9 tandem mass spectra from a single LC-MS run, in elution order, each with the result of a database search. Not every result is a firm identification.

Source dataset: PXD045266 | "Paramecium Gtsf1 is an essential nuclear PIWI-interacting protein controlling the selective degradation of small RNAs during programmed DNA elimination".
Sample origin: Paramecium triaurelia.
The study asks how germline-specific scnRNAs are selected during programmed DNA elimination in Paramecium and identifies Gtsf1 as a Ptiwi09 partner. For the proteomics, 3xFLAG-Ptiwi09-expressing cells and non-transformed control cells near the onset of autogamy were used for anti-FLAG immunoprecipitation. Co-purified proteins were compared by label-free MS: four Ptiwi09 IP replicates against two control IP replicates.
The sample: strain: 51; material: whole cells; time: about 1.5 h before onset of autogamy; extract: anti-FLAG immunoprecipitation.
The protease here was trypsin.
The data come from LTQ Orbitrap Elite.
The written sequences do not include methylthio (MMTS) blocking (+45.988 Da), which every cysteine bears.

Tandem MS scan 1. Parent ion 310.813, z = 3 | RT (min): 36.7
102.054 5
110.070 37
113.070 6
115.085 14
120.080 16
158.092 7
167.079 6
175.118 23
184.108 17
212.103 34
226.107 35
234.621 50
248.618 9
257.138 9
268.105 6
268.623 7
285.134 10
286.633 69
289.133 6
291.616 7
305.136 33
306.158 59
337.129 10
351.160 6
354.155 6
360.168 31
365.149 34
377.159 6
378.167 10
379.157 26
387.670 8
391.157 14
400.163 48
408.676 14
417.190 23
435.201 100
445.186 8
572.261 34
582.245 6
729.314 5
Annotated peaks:
* 175.118 = y1+ +R
* 306.158 = y2+ +M
* 435.201 = y3+ +E
* 572.261 = y4+ +H
* 286.633 = y4++
* 360.168 = y5++ +F
* 417.190 = y6++ +N
* 212.103 = b2+ +[Delta:H(2)C(2)]-AN
* 248.618 = b4++ +FH
* 158.092 = y1-NH3+
* 289.133 = y2-NH3+
* 351.160 = y5-H2O++
* 408.676 = y6-NH3++
* 184.108 = a2+
* 305.136 = prec-NH3+++
* 257.138 = internal FH-CO
* 285.134 = internal FH
* 102.054 = imm(E)
* 110.070 = imm(H)
* 120.080 = imm(F)
Top hit: [Delta:H(2)C(2)]-ANFHEMR
Reliability: high
Also possible: none close
Backbone bonds with an ion: 6 of 6

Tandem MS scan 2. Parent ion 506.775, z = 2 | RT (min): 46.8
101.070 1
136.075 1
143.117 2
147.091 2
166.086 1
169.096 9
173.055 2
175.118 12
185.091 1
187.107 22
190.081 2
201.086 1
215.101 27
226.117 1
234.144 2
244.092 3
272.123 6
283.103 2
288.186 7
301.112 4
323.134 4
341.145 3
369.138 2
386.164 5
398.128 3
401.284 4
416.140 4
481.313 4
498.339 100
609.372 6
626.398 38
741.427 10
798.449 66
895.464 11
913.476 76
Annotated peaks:
* 175.118 = y1+ +R
* 401.284 = y3+ +LI
* 498.339 = y4+ +P
* 626.398 = y5+ +Q
* 741.427 = y6+ +N[Deamidated]
* 798.449 = y7+ +G
* 913.476 = y8+ +D
* 215.101 = b2+ +VD
* 272.123 = b3+ +G
* 481.313 = y4-NH3+
* 609.372 = y5-NH3+
* 895.464 = y8-H2O+
* 369.138 = b4-H2O+
* 187.107 = a2+
* 173.055 = internal DG
* 226.117 = internal QP
* 244.092 = internal N[Deamidated]Q
* 301.112 = internal GN[Deamidated]Q
* 341.145 = internal N[Deamidated]QP
* 416.140 = internal DGN[Deamidated]Q
* 101.070 = imm(Q)
Top hit: VDGN[Deamidated]QPLIR
Reliability: high
Also possible: none close
Backbone bonds with an ion: 7 of 8

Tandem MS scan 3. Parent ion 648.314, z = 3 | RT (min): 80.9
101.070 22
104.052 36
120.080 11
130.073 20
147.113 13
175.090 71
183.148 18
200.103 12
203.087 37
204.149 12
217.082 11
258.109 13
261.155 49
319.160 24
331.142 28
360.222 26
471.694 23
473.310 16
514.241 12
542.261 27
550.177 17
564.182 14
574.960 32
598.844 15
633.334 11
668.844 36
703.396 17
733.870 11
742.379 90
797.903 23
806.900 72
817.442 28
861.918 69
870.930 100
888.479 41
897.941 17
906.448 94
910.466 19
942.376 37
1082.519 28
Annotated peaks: no assignments
Top hit: unknown

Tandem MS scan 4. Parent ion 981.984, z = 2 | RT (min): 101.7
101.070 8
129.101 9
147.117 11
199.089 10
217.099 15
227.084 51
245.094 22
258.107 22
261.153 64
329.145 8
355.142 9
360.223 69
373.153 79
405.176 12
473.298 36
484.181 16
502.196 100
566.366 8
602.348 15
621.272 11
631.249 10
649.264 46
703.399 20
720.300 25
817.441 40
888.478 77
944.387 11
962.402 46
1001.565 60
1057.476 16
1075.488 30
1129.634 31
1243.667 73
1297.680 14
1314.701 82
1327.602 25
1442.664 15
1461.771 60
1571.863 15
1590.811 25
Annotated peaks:
* 261.153 = y2+ +NK
* 360.223 = y3+ +V
* 602.348 = y5+ +EI
* 703.399 = y6+ +T
* 817.441 = y7+ +N
* 888.478 = y8+ +A
* 1001.565 = y9+ +L
* 1243.667 = y11+ +NQ
* 1314.701 = y12+ +A
* 1461.771 = y13+ +F
* 1590.811 = y14+ +E
* 245.094 = b2+ +[Delta:H(2)C(2)]-M[Oxidation]A
* 373.153 = b3+ +Q
* 502.196 = b4+ +E
* 649.264 = b5+ +F
* 720.300 = b6+ +A
* 962.402 = b8+ +NQ
* 1075.488 = b9+ +L
* 129.101 = y1-H2O+
* 1297.680 = y12-NH3+
* 227.084 = b2-H2O+
* 355.142 = b3-H2O+
* 484.181 = b4-H2O+
* 631.249 = b5-H2O+
* 944.387 = b8-H2O+
* 1057.476 = b9-H2O+
* 217.099 = a2+
* 621.272 = a5+
* 258.107 = internal QE
* 329.145 = internal AQE
* 405.176 = internal QEF
* 101.070 = imm(Q)
Top hit: [Delta:H(2)C(2)]-M[Oxidation]AQEFANQLANTEIVNK
Reliability: low
Also possible: none close

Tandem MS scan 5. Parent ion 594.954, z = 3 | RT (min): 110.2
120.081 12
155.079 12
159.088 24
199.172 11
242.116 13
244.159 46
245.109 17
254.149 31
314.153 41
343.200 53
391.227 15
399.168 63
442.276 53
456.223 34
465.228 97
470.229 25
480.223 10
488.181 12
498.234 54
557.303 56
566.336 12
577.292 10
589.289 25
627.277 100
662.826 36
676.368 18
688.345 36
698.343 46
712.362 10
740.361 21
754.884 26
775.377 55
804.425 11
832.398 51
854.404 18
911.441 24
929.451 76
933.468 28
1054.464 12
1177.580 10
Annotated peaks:
* 442.276 = y4+
* 557.303 = y5+ +D
* 688.345 = y6+ +M
* 775.377 = y7+ +S
* 832.398 = y8+ +G
* 929.451 = y9+ +P
* 465.228 = y9++
* 399.168 = b3+ +[Delta:H(2)C(2)]-EWG
* 498.234 = b4+ +V
* 627.277 = b5+ +E
* 740.361 = b6+ +I
* 854.404 = b7+ +N
* 911.441 = y9-H2O+
* 456.223 = y9-H2O++
* 480.223 = b4-H2O+
* 314.153 = a2+
* 712.362 = a6+
* 488.181 = internal PGSMD
Top hit: [Delta:H(2)C(2)]-EWGVEINPGSMDVPAR
Reliability: high
Also possible: none close
Backbone bonds with an ion: 10 of 15

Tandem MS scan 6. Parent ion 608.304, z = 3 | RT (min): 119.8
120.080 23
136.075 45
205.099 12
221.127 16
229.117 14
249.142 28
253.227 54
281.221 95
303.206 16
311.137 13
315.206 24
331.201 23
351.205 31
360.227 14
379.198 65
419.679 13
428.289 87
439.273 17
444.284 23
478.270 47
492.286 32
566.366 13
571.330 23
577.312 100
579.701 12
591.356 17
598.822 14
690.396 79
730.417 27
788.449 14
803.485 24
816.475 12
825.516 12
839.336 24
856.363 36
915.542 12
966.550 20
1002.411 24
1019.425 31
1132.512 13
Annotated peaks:
* 577.312 = y5+
* 690.396 = y6+ +L
* 803.485 = y7+ +I
* 966.550 = y8+ +Y
* 598.822 = y10++ +MV
* 856.363 = b8+
* 1019.425 = b9+ +Y
* 1132.512 = b10+ +I
* 839.336 = b8-NH3+
* 419.679 = b8-H2O++
* 1002.411 = b9-NH3+
* 136.075 = imm(Y)
Top hit: QSADHSMVYILGTMLR selected as M+1
Reliability: high
Also possible: none close
Backbone bonds with an ion: 5 of 15

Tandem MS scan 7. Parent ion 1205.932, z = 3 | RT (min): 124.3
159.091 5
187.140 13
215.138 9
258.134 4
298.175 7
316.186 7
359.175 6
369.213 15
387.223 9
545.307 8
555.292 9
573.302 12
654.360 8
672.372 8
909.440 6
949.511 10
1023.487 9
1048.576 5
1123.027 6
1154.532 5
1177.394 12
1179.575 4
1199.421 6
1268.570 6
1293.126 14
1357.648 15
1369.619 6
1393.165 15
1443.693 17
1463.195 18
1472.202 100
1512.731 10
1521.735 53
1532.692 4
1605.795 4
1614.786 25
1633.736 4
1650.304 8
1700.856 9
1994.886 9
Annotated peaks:
* 909.440 = y9+
* 1023.487 = y10+ +N
* 1154.532 = y11+ +M
* 1268.570 = y12+ +N
* 1369.619 = y13+ +T
* 1532.692 = y14+ +Y
* 1633.736 = y15+ +T
* 1994.886 = y18+ +PTY
* 1123.027 = y20++ +HL
* 1179.575 = y21++ +I
* 1293.126 = y24++ +GGI
* 1357.648 = y25++ +E
* 1393.165 = y26++ +A
* 1443.693 = y27++ +T
* 1472.202 = y28++ +G
* 1521.735 = y29++ +V
* 1614.786 = y30++ +W
* 1650.304 = y31++ +A
* 215.138 = b2+ +TL
* 316.186 = b3+ +T
* 387.223 = b4+ +A
* 573.302 = b5+ +W
* 672.372 = b6+ +V
* 1463.195 = y28-H2O++
* 1512.731 = y29-H2O++
* 298.175 = b3-H2O+
* 369.213 = b4-H2O+
* 555.292 = b5-H2O+
* 654.360 = b6-H2O+
* 545.307 = a5+
* 359.175 = internal TAW
* 159.091 = imm(W)
Top hit: TLTAWVGTAEGGIIHLPTYTYTNMNGGGNSNLYK selected as M+1
Reliability: high
Also possible: none close
Backbone bonds with an ion: 19 of 33

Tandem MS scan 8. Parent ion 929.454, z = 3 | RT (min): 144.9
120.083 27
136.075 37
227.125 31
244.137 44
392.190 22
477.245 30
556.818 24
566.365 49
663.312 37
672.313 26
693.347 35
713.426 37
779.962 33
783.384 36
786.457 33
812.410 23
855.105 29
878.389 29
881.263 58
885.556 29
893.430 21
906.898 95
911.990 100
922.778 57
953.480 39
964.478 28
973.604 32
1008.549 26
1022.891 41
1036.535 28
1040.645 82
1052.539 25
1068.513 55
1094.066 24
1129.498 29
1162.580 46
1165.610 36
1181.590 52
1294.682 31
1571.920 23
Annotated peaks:
* 783.384 = y6+
* 392.190 = y6++
* 953.480 = y8+ +GL
* 477.245 = y8++
* 1068.513 = y9+ +D
* 1181.590 = y10+ +L
* 1294.682 = y11+ +L
* 1036.535 = y18++
* 1094.066 = y19++ +D
* 1162.580 = y20++ +H
* 1129.498 = b10+
* 672.313 = b12++ +IT
* 663.312 = b12-H2O++
* 922.778 = prec-H2O+++
* 120.083 = imm(F)
Top hit: GFQQHDSSELITFLLDGLHEDLNR selected as M+2
Reliability: high
Also possible: none close
Backbone bonds with an ion: 10 of 23

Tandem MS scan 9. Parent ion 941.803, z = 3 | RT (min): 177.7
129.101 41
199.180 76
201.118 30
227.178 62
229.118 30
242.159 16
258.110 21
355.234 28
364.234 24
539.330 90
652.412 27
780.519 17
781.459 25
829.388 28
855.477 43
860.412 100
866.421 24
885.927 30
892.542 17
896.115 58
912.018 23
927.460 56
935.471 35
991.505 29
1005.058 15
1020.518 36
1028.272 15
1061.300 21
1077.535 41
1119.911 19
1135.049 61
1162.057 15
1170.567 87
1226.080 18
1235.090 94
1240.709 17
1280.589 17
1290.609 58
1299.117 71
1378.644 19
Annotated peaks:
* 991.505 = y9+
* 829.388 = y16++
* 885.927 = y17++ +L
* 935.471 = y18++ +V
* 1020.518 = y20++ +GL
* 1077.535 = y21++ +N
* 1135.049 = y22++ +D
* 1170.567 = y23++ +A
* 1235.090 = y24++ +E
* 1299.117 = y25++ +Q
* 866.421 = y25+++
* 227.178 = b2+ +LI
* 355.234 = b3+ +Q
* 129.101 = y1-H2O+
* 1162.057 = y23-NH3++
* 1226.080 = y24-H2O++
* 1290.609 = y25-NH3++
* 199.180 = a2+
* 258.110 = internal QE
Top hit: LIQEADNGLVLGSLSGNETNQDTATLK + a sodium ion in place of a proton (+21.982 Da) (site open)
Reliability: low
Also possible: none close